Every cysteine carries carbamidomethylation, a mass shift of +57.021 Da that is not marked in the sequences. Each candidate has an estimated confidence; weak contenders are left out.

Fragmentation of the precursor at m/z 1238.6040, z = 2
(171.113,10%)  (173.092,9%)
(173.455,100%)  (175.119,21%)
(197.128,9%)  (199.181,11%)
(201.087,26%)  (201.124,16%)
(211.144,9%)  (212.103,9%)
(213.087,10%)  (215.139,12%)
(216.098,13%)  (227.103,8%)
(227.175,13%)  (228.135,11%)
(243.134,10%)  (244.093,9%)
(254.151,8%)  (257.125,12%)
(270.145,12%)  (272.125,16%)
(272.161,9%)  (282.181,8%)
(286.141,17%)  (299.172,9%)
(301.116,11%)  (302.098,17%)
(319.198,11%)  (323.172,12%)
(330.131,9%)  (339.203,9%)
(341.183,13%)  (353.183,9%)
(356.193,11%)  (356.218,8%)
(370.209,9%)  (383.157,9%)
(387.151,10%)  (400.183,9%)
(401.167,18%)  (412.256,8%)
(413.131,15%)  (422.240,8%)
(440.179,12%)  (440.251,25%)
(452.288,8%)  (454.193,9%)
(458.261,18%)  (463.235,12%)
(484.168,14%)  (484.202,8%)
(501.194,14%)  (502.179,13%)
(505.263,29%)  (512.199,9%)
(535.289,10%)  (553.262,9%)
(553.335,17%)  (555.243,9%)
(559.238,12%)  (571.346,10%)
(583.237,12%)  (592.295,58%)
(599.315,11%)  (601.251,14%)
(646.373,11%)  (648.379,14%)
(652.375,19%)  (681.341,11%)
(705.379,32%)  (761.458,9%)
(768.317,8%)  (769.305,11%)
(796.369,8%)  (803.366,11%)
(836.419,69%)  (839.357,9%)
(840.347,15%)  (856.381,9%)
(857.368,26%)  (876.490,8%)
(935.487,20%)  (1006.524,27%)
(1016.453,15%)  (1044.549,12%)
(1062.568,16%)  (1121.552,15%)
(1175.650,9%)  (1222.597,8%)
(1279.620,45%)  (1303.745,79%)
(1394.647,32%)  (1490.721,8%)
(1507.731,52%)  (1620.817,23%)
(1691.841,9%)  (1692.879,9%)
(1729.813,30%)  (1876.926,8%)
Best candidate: AEANDVANAILDGTDAVMLSGETAK (0.50); AEANDVANAIIDGTDAVMLSGETAK (0.50)
Explained peaks for the first candidate: y8 at 836.419 | y6 at 592.295 | y15 at 1507.731 | y13 at 1279.620 | y7 at 705.379 | y14 at 1394.647 | y5 at 505.263 | y10 at 1006.524 | b2 at 201.087 | y16 at 1620.817 | y9 at 935.487 | int. DVA at 286.141 | b3 at 272.125 | y2-NH3 at 201.124 | y11 at 1121.552 | b5 at 501.194 | b5-NH3 at 484.168 | b6-NH3 at 583.237 | int. ANA at 257.125 | int. AND at 301.116 | y3 at 319.198 | int. VANA at 356.193 | int. NAI at 299.172 | b9 at 856.381 | int. ANDV at 400.183 | b9-NH3 at 839.357 | int. ANAI at 370.209 | a2 at 173.092 | y17 at 1691.841 | b8-NH3 at 768.317 | y19 at 1876.926 | y12 at 1222.597 | int. NAIL at 412.256

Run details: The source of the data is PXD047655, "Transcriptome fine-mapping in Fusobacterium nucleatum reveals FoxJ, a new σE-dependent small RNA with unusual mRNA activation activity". The sample was prepared from Fusobacterium nucleatum subsp. nucleatum ATCC 23726. Sample details: strain: ATCC 23726; material: cells; genome: NZ_CP028109.1. Digestion protease: trypsin. The spectra come from Orbitrap Fusion, and fragmentation was by HCD.